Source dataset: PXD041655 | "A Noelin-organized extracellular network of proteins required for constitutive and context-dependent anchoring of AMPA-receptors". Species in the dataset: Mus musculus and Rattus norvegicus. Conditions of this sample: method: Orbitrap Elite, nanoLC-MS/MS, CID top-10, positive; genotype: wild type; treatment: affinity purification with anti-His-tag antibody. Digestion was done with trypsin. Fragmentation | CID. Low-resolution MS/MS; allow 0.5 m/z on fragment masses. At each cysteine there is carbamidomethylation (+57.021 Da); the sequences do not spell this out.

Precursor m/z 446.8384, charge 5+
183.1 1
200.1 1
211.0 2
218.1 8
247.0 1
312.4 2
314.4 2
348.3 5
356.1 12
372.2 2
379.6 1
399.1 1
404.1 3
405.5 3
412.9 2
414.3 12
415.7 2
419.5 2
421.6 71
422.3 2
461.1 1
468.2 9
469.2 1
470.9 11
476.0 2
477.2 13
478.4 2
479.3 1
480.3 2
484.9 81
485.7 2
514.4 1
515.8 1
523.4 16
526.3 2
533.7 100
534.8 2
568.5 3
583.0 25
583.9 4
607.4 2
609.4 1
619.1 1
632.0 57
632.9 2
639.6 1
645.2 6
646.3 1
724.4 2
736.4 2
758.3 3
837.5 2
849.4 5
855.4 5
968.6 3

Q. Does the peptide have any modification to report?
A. No.

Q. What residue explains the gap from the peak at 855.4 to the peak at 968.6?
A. A gap of 113.2 fits leucine or isoleucine (L/I), residue mass 113.1.

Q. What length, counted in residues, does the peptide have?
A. Number of residues: 19.

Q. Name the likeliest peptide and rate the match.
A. MDELRPLIPVLEEYKADAK
Estimated confidence: 99%

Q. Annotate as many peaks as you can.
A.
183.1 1 n/a
200.1 1 n/a
211.0 2 n/a
218.1 8 y2
247.0 1 n/a
312.4 2 n/a
314.4 2 n/a
348.3 5 y6++
356.1 12 y9+++
372.2 2 n/a
379.6 1 n/a
399.1 1 n/a
404.1 3 y4
405.5 3 n/a
412.9 2 n/a
414.3 12 n/a
415.7 2 n/a
419.5 2 n/a
421.6 71 y11+++
422.3 2 n/a
461.1 1 n/a
468.2 9 n/a
469.2 1 n/a
470.9 11 n/a
476.0 2 n/a
477.2 13 y8++
478.4 2 n/a
479.3 1 n/a
480.3 2 n/a
484.9 81 b8++
485.7 2 n/a
514.4 1 n/a
515.8 1 n/a
523.4 16 y14-H2O+++
526.3 2 n/a
533.7 100 y9++ or b9++
534.8 2 n/a
568.5 3 n/a
583.0 25 b10++
583.9 4 n/a
607.4 2 n/a
609.4 1 n/a
619.1 1 n/a
632.0 57 y11++
632.9 2 n/a
639.6 1 n/a
645.2 6 b5
646.3 1 b5 13C
724.4 2 n/a
736.4 2 n/a
758.3 3 n/a
837.5 2 n/a
849.4 5 n/a
855.4 5 b7
968.6 3 b8

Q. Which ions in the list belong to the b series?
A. b5, b7, b8 and b10.